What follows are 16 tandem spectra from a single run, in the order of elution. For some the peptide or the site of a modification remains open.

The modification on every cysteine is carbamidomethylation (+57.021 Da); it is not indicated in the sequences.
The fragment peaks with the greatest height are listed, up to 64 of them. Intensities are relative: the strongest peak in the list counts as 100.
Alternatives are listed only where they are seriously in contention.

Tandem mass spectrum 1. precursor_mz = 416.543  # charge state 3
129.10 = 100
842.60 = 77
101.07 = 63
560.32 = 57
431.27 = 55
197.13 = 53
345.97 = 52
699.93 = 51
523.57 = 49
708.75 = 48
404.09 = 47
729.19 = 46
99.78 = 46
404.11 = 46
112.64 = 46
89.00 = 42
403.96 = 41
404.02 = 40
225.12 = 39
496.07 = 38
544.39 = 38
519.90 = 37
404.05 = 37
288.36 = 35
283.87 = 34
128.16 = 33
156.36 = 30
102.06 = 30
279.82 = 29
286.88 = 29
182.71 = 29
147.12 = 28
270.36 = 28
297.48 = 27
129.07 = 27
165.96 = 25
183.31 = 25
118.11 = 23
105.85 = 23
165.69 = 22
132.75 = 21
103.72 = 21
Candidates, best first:
1) QLQCSAEQRK, 60%
2) another sequence or form, 40%
Annotated peaks: a1 = 101.07, immonium E = 102.06, y1-H2O = 129.10, b2-NH3 = 225.12, y3 = 431.27, y4 = 560.32

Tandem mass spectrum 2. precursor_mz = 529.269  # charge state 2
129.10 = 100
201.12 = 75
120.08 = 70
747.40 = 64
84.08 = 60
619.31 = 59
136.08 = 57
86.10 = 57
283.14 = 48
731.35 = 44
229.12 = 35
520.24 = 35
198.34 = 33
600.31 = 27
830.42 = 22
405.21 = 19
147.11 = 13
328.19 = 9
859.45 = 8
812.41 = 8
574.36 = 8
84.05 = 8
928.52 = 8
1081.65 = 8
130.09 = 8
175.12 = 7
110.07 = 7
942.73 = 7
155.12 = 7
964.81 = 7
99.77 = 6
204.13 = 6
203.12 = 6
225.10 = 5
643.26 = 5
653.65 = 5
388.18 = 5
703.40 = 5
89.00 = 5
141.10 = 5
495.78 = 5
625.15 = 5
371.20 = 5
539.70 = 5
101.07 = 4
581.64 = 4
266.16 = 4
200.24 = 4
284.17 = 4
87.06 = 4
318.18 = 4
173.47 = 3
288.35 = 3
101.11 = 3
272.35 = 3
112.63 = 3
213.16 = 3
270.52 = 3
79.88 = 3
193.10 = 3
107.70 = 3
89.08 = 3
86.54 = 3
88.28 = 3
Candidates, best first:
1) FYKVDSNGK, 99%
Calculated monoisotopic mass: 1056.5240 Da | Bonds covered: 7 of 8 | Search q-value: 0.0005 | Source protein: Ubiquitin and ribosomal protein S27-like protein (Q15ER5) | Position in protein: 105-113
Annotated peaks: immonium K-NH3 = 84.08, immonium N = 87.06, immonium K = 101.11, immonium F = 120.08, y1-H2O = 129.10, y1-NH3 = 130.09, immonium Y = 136.08, y1 = 147.11, y2 = 204.13, a2 = 283.14, y3 = 318.18, y4-NH3 = 388.18, y4 = 405.21, y5 = 520.24, y6 = 619.31, y7 = 747.40

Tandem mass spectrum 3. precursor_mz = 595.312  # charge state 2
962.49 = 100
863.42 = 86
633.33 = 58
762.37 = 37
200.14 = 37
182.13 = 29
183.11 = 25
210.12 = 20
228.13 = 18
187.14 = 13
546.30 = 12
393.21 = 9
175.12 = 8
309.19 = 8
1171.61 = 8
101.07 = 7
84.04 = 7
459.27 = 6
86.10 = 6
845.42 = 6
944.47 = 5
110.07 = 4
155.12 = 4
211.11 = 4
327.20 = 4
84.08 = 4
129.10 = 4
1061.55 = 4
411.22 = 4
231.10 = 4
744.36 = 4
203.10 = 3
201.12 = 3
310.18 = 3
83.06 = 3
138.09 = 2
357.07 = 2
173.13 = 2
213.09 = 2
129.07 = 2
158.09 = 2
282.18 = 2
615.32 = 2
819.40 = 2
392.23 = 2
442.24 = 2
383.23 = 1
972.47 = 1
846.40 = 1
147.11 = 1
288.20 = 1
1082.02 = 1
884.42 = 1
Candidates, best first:
1) QVVTESSGNIR, 99%
Calculated monoisotopic mass: 1188.6099 Da | Bonds covered: 9 of 10 | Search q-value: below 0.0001 | Source protein: Glycogen debranching enzyme (A0A3Q0KC14) | Position in protein: 133-143
Annotated peaks: immonium E-H2O = 84.04, immonium L/I = 86.10, a1 = 101.07, y1-NH3 = 158.09, internal VT-CO = 173.13, y1 = 175.12, internal VT-H2O = 183.11, a2 = 200.14, internal VT = 201.12, internal TE-CO = 203.10, b2-H2O = 210.12, b2-NH3 = 211.11, internal TE-H2O = 213.09, b2 = 228.13, internal TE = 231.10, y2 = 288.20, b3-H2O = 309.19, b3-NH3 = 310.18, b3 = 327.20, b4-NH3 = 411.22, y4-NH3 = 442.24, y4 = 459.27, y5 = 546.30, y6-H2O = 615.32, y6 = 633.33, y7-H2O = 744.36, y7 = 762.37, y8-H2O = 845.42, y8-NH3 = 846.40, y8 = 863.42, b9-H2O = 884.42, y9-H2O = 944.47, y9 = 962.49, y10 = 1061.55

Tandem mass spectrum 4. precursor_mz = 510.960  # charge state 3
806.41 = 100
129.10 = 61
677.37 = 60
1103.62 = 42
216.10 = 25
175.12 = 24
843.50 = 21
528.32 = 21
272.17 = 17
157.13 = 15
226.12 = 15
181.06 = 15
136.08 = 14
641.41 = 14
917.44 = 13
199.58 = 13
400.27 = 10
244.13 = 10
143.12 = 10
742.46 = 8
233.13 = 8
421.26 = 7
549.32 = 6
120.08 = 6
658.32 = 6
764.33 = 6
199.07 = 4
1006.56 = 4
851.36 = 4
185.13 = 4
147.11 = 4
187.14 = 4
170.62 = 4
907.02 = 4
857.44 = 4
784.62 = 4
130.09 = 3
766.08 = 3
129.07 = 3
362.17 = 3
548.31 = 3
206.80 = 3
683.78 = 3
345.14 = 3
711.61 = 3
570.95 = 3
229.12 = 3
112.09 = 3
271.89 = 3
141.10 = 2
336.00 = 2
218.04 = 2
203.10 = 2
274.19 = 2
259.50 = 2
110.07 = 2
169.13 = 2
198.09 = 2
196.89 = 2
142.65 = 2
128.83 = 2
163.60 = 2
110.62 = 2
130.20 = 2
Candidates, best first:
1) IADKPYTTLQKPR, 99%
Calculated monoisotopic mass: 1529.8566 Da | Bonds covered: 10 of 12 | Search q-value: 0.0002 | Source protein: Titin (A0A5K4F423) | Position in protein: 7242-7254
Annotated peaks: immonium R-NH3 = 112.09, immonium Y = 136.08, a2 = 157.13, y1 = 175.12, b2 = 185.13, y2 = 272.17, internal PYT = 362.17, y3 = 400.27, y4 = 528.32, y5 = 641.41, y6 = 742.46, y7 = 843.50, y8 = 1006.56, y9 = 1103.62

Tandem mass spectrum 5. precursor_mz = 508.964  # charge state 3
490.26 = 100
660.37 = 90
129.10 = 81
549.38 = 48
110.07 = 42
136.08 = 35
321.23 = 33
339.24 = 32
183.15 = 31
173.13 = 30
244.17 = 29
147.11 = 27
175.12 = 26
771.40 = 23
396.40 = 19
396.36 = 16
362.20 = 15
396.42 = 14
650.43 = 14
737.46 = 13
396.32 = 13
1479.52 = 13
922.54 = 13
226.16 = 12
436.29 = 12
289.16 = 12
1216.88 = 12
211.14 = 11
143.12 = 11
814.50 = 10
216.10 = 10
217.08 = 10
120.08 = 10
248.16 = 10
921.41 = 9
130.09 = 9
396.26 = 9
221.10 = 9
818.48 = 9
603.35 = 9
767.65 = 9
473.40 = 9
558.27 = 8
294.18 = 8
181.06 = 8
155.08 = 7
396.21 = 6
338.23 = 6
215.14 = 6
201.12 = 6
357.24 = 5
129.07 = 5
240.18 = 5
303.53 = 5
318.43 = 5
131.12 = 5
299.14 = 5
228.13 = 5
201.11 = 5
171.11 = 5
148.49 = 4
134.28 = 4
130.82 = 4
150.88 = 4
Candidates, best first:
1) KPIPITSQGLGANTK, 99%
Calculated monoisotopic mass: 1523.8671 Da | Bonds covered: 12 of 14 | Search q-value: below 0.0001
Annotated peaks: internal GA = 129.07, y1-H2O = 129.10, y1-NH3 = 130.09, internal GL-CO = 143.12, y1 = 147.11, internal GL = 171.11, internal PI-CO = 183.15, internal PI = 211.14, internal IT = 215.14, internal SQ = 216.10, b2 = 226.16, internal GLG = 228.13, y2 = 248.16, b3-H2O = 321.23, b3 = 339.24, y3 = 362.20, b4 = 436.29, y5 = 490.26, b5 = 549.38, y6 = 603.35, b6 = 650.43, y7 = 660.37, b7 = 737.46, y8-NH3 = 771.40, b9 = 922.54

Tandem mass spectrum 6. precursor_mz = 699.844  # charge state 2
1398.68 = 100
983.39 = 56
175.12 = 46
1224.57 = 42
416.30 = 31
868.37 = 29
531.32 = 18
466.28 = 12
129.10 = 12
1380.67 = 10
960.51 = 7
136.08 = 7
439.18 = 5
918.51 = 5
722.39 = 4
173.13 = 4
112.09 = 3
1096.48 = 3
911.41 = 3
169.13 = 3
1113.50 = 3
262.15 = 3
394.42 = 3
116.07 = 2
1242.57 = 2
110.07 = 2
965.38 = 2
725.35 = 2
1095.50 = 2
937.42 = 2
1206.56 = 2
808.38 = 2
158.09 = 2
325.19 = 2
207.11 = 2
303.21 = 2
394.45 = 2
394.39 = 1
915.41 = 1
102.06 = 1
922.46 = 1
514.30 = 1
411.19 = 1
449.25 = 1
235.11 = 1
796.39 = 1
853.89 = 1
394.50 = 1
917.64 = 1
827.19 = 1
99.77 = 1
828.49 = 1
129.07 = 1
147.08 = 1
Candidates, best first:
1) ELEETHEDLRK, 30%
2) another sequence or form, 70%
Annotated peaks: a1 = 102.06, immonium H = 110.07, immonium R-NH3 = 112.09, y1-H2O = 129.10, y2 = 303.21, y3 = 416.30, y4-NH3 = 514.30, y4 = 531.32, b7 = 868.37, b8-H2O = 965.38, b8 = 983.39, b9 = 1096.48, prec = 1398.68

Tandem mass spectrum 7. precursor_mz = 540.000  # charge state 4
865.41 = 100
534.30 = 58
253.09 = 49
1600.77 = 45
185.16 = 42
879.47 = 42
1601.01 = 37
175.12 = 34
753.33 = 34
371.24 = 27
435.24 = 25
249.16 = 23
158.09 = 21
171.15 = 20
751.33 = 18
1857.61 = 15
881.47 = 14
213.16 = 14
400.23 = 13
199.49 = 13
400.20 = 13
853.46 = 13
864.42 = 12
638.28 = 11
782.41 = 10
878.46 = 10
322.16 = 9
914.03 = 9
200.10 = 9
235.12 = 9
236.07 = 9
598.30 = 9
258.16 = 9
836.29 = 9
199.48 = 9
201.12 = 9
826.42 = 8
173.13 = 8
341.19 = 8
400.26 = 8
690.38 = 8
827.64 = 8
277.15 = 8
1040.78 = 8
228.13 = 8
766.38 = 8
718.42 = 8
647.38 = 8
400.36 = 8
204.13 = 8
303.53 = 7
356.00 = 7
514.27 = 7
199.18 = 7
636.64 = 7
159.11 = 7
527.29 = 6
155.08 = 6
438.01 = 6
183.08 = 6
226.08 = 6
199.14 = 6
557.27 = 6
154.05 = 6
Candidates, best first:
1) DHPHEMRPETESLYLM[Oxidation]R, 90%
Calculated monoisotopic mass: 2155.9779 Da | Bonds covered: 5 of 16 | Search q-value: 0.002
Annotated peaks: y1-NH3 = 158.09, y1 = 175.12, b2 = 253.09, y2-CH4SO = 258.16, y2 = 322.16, y3-CH4SO = 371.24, y3 = 435.24, y4-CH4SO = 534.30, y4 = 598.30, y5-CH4SO = 647.38

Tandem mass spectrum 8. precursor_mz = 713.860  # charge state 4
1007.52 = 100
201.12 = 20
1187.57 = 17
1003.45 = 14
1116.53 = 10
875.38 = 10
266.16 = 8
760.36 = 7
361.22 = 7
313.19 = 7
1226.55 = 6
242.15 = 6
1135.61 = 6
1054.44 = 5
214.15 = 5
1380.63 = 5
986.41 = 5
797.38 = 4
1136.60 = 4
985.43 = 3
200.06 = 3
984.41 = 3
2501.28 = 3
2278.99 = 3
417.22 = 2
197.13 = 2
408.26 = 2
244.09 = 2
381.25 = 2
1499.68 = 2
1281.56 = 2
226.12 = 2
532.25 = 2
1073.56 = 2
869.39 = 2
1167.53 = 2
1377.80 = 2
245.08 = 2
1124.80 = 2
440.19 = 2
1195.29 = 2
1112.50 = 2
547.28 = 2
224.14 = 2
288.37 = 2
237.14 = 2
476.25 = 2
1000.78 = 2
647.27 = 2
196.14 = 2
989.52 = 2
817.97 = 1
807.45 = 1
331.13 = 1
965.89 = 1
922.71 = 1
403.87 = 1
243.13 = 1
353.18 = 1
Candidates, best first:
1) SILSQDEHETNINVHKPISYADSVR, 90%
Calculated monoisotopic mass: 2851.4100 Da | Bonds covered: 7 of 24 | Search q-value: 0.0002 | Source protein: Caprin-1 (G4VEP8) | Position in protein: 392-416
Annotated peaks: b2 = 201.12, internal VH = 237.14, internal QD = 244.09, internal DE = 245.08, internal HK = 266.16, internal SQD = 331.13, y3 = 361.22, y4 = 476.25, y5 = 547.28, y7 = 797.38, y9 = 1007.52, y10 = 1135.61

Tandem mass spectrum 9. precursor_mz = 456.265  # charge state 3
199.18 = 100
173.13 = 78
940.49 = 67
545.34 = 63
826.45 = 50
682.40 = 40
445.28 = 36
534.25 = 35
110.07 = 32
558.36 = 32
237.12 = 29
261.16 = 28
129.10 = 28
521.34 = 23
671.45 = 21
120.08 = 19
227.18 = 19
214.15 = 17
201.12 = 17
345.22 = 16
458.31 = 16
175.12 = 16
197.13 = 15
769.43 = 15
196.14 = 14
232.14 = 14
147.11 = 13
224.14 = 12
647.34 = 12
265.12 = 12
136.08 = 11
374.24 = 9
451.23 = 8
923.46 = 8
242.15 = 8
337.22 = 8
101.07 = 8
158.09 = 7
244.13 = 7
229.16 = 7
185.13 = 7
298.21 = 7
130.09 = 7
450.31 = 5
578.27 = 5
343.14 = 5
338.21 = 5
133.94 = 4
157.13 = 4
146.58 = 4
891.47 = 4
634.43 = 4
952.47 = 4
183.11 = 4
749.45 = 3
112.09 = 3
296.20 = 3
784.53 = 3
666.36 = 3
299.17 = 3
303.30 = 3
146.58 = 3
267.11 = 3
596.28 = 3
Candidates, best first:
1) LISLNGSHSIIGR, 99%
Calculated monoisotopic mass: 1365.7728 Da | Bonds covered: 10 of 12 | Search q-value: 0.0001
Annotated peaks: immonium H = 110.07, immonium R-NH3 = 112.09, y1-NH3 = 158.09, internal IS-CO = 173.13, y1 = 175.12, internal IS-H2O = 183.11, a2 = 199.18, internal IS = 201.12, b2 = 227.18, y2 = 232.14, b3-H2O = 296.20, y3 = 345.22, y4 = 458.31, y5 = 545.34, y6 = 682.40, y7 = 769.43, y8 = 826.45, b9-H2O = 891.47, y9-NH3 = 923.46, y9 = 940.49

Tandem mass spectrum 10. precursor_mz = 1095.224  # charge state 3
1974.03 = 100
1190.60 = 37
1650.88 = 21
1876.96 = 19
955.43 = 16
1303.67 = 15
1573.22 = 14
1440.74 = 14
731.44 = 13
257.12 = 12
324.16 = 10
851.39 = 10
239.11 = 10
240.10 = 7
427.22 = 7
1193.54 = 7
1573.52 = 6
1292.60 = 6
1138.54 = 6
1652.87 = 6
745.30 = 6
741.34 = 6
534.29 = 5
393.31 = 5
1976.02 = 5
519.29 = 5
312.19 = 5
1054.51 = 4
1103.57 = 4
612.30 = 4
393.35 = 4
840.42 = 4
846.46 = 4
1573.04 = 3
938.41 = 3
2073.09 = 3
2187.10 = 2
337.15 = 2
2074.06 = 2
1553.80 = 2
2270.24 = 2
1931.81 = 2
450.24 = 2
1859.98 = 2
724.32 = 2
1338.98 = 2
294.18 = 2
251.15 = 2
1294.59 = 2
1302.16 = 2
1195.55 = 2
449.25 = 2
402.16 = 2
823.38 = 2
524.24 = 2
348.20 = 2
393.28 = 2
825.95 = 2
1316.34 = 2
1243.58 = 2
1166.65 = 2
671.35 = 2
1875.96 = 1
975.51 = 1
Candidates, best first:
1) QQPITDNAEVDVPPEPIHLSQEDIVSSAVR, 90%
Calculated monoisotopic mass: 3282.6368 Da | Bonds covered: 13 of 29 | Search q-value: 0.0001 | Source protein: LLGL domain-containing protein (A0A5K4FD99) | Position in protein: 944-973
Annotated peaks: b2-H2O = 239.11, b2-NH3 = 240.10, internal IH = 251.15, b2 = 257.12, internal VPP = 294.18, internal PIT = 312.19, internal PPE = 324.16, b3-NH3 = 337.15, internal PIH = 348.20, internal TDNA = 402.16, internal PITD = 427.22, b4-H2O = 449.25, b4-NH3 = 450.24, y5 = 519.29, internal PPEPI = 534.29, internal PITDNA = 612.30, internal PPEPIH = 671.35, y7 = 731.44, y15++ = 825.95, y8 = 846.46, b8-NH3 = 851.39, y9 = 975.51, y10 = 1103.57, y11 = 1190.60, b11-H2O = 1193.54, b12-H2O = 1292.60, y12 = 1303.67, y13 = 1440.74, y15 = 1650.88, y17 = 1876.96, y18 = 1974.03, y19 = 2073.09

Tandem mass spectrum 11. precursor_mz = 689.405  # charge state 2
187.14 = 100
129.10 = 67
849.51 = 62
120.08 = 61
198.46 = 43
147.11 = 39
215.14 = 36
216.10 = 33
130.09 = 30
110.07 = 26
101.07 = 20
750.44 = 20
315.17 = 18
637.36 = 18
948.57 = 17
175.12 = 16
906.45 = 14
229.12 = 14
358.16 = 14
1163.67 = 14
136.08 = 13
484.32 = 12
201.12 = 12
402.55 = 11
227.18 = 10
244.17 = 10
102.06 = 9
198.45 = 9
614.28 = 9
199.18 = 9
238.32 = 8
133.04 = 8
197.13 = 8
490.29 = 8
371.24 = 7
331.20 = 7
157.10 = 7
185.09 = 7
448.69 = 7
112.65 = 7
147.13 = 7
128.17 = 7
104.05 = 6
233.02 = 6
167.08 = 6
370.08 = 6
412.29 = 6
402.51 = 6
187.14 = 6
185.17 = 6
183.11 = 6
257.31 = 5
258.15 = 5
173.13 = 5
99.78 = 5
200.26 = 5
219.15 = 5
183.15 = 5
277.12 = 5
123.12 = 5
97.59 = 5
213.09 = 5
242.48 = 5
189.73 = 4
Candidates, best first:
1) TLTNVVLFETIK, 99%
Calculated monoisotopic mass: 1376.7915 Da | Bonds covered: 7 of 11 | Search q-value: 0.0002 | Source protein: PH domain-containing protein (A0A5K4FD33) | Position in protein: 1272-1283
Annotated peaks: immonium E = 102.06, immonium F = 120.08, y1-H2O = 129.10, y1-NH3 = 130.09, y1 = 147.11, a2 = 187.14, b2-H2O = 197.13, b2 = 215.14, internal TN = 216.10, internal FE = 277.12, internal TNV = 315.17, y4 = 490.29, y5 = 637.36, y6 = 750.44, y7 = 849.51, y8 = 948.57, y10 = 1163.67

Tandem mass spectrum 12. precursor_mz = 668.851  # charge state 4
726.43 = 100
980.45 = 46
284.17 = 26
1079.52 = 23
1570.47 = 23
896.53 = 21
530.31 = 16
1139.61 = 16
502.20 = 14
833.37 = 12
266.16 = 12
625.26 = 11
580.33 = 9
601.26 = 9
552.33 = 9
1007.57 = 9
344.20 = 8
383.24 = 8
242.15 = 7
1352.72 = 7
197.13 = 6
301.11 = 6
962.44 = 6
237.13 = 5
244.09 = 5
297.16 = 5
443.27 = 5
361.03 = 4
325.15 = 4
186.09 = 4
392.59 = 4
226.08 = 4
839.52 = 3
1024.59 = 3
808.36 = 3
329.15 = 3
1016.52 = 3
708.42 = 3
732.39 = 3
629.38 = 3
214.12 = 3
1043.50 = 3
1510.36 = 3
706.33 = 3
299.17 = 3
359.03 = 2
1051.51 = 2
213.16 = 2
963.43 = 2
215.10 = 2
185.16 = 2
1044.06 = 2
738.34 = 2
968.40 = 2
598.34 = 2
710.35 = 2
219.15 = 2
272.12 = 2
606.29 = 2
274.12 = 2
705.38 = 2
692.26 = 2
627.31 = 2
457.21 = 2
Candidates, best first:
1) ATSDKSWGFVLQGGVDQGLPVFVHK, 99%
Calculated monoisotopic mass: 2671.3758 Da | Bonds covered: 13 of 24 | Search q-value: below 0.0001
Annotated peaks: internal VL-CO = 185.16, internal QG = 186.09, internal PV = 197.13, internal VL = 213.16, internal GGV = 214.12, internal VD = 215.10, internal VH = 237.13, internal LQ = 242.15, internal DQ = 244.09, y2-H2O = 266.16, internal GVD = 272.12, internal SW = 274.12, y2 = 284.17, internal LQG = 299.17, internal DQG = 301.11, internal GGVD = 329.15, internal PVF = 344.20, y3 = 383.24, internal PVFV = 443.27, y4 = 530.31, internal PVFVH = 580.33, y5 = 629.38, y6 = 726.43, y14-NH3++ = 732.39, b8 = 833.37, y7 = 839.52, y8 = 896.53, b9-H2O = 962.44, b9 = 980.45, y9-NH3 = 1007.57, y9 = 1024.59, b10 = 1079.52, y10 = 1139.61, y13 = 1352.72

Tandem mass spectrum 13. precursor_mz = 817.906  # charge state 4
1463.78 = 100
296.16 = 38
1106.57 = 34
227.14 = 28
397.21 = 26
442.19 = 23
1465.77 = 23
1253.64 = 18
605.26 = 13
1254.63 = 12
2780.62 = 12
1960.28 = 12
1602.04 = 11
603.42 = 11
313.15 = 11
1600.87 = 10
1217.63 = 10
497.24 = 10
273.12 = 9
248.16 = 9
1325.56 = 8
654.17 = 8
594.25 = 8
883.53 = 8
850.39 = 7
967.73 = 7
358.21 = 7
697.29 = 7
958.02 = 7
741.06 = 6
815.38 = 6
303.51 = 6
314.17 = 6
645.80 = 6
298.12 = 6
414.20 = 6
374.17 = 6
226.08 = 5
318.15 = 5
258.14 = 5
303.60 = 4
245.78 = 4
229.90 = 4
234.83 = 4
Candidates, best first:
1) [Acetyl]-ALSTPSQEYSWQGTNLPLFGSDEDKKVTK, 90%
Calculated monoisotopic mass: 3267.5936 Da | Bonds covered: 7 of 28 | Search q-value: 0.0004 | Source protein: Putative gelsolin (A0A3Q0KUI2) | Position in protein: 2-30
Annotated peaks: b2 = 227.14, y2 = 248.16, internal GTN = 273.12, b3-H2O = 296.16, internal PSQ = 313.15, b3 = 314.17, internal PLF = 358.21, b4-H2O = 397.21, internal TPSQ = 414.20, internal PSQE = 442.19, y5 = 603.42, internal PSQEY = 605.26, y10 = 1106.57, y11 = 1253.64, y13 = 1463.78

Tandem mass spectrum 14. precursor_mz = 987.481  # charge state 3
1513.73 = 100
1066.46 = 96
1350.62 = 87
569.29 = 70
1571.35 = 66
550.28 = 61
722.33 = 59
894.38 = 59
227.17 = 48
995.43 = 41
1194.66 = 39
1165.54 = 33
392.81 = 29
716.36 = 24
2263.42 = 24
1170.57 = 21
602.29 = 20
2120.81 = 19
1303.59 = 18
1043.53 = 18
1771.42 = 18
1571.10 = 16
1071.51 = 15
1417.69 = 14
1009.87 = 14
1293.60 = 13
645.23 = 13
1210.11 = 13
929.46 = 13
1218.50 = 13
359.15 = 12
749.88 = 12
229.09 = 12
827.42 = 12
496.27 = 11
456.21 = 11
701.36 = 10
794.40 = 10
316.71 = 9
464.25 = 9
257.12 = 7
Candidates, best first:
1) VGDSPIPGAGGYVVNNIGGAVATGDGDLMMR, 90%
Calculated monoisotopic mass: 2959.4168 Da | Bonds covered: 14 of 30 | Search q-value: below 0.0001 | Source protein: Family T2 unassigned peptidase (T02 family) (G4V9Q9) | Position in protein: 246-276
Annotated peaks: internal NN = 229.09, b4 = 359.15, b5 = 456.21, y4 = 550.28, b6 = 569.29, y6 = 722.33, b9 = 794.40, y8 = 894.38, y9 = 995.43, y10 = 1066.46, b12 = 1071.51, y11 = 1165.54, b13 = 1170.57, y13 = 1293.60, y14 = 1350.62
Further peaks fit a co-eluting peptide: IIFSPLTEEDLGYYSVK (2+), giving b2 = 227.17, y4 = 496.27, y6 = 716.36, y11 = 1303.59, y13 = 1513.73

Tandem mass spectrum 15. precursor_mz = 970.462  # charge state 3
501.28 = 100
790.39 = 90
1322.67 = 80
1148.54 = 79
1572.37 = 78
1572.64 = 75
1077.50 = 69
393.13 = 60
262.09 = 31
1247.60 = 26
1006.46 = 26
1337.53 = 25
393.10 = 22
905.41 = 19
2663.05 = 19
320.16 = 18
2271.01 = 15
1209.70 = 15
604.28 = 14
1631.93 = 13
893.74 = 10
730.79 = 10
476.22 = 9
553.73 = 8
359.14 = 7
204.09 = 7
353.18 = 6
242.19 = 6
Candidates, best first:
1) NM[Oxidation]ITGANQMECAILVVAATDGTMPQTR, 90%
Calculated monoisotopic mass: 2908.3551 Da | Bonds covered: 11 of 26 | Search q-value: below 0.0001 | Source protein: Elongation factor Tu (G4V780) | Position in protein: 126-152
Annotated peaks: b2 = 262.09, b4 = 476.22, y4 = 501.28, b6 = 604.28, y7 = 790.39, y8 = 905.41, y9 = 1006.46, y10 = 1077.50, y11 = 1148.54, y12 = 1247.60, b12 = 1337.53

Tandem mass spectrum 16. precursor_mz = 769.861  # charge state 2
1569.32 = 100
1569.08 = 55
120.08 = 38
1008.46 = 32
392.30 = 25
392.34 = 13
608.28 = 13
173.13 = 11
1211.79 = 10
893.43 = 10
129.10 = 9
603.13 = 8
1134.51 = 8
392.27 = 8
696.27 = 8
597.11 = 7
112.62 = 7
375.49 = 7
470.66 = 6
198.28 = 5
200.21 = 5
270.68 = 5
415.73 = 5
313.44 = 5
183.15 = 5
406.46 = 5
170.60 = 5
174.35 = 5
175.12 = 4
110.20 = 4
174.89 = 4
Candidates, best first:
1) [Acetyl]-MFPIDWVCTTAR, 90%
Calculated monoisotopic mass: 1537.7058 Da | Bonds covered: 4 of 11 | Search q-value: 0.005
Annotated peaks: immonium F = 120.08, y1 = 175.12, y5 = 608.28, y7 = 893.43, y8 = 1008.46

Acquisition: Sample source (organism): Schistosoma mansoni. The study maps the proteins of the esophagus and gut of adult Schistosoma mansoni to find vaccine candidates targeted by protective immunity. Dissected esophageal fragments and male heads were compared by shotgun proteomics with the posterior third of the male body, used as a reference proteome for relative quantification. Recorded for this sample: material: esophageal fragment; time: adult, 45 days after mouse infection. Digestion: trypsin.